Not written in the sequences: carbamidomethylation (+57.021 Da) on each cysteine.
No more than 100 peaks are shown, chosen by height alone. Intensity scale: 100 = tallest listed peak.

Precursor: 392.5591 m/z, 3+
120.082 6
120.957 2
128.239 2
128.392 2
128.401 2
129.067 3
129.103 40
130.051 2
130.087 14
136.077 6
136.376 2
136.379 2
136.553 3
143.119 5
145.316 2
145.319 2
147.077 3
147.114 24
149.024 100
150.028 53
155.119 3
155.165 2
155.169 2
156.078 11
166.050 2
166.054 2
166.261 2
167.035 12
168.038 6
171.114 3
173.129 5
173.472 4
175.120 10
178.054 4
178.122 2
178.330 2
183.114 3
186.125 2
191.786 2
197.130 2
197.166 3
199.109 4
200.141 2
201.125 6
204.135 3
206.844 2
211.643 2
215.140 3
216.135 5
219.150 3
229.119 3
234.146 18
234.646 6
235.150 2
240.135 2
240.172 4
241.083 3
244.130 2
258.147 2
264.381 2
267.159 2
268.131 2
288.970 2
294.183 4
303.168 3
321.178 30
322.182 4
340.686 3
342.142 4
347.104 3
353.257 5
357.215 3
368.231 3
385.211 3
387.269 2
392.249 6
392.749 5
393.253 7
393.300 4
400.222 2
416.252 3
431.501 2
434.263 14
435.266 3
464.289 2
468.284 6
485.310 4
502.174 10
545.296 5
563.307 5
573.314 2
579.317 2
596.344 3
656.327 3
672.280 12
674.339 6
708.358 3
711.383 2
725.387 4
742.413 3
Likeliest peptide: KKIDQELSSK - firm, 99%
Formula: C50H90N14O18
Mass error: -0.2 ppm
Intensity explained: 33%
Bonds covered: 7 of 9
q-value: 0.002
Protein: ATP synthase subunit alpha (atpA, Q1Q3H2)
Protein's organism: Kuenenia stuttgartiensis
Ions assigned: 129.103 is b2++; 130.087 is y1-NH3; 147.114 is y1; 216.135 is y2-H2O; 234.146 is y2; 235.150 is y2 iso1; 240.172 is b2-NH3; 303.168 is y3-H2O; 321.178 is y3; 322.182 is y3 iso1; 353.257 is b3-NH3; 357.215 is int KID; 416.252 is y4-H2O; 434.263 is y4; 435.266 is y4 iso1; 468.284 is b4-NH3; 485.310 is b4; 545.296 is y5-H2O; 563.307 is y5; 596.344 is b5-NH3; 674.339 is y6-NH3; 725.387 is b6-NH3; 742.413 is b6

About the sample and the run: The sample analysed here came from Candidatus Kuenenia stuttgartensis. Experimental condition: run type: fraction series; strain: CSTR1; material: cell extract; extract: size exclusion fraction F3 (0.5 mL); fraction: F3. Proteins were subjected to digestion with trypsin. MS2 spectra: HCD, acquired on Orbitrap Fusion.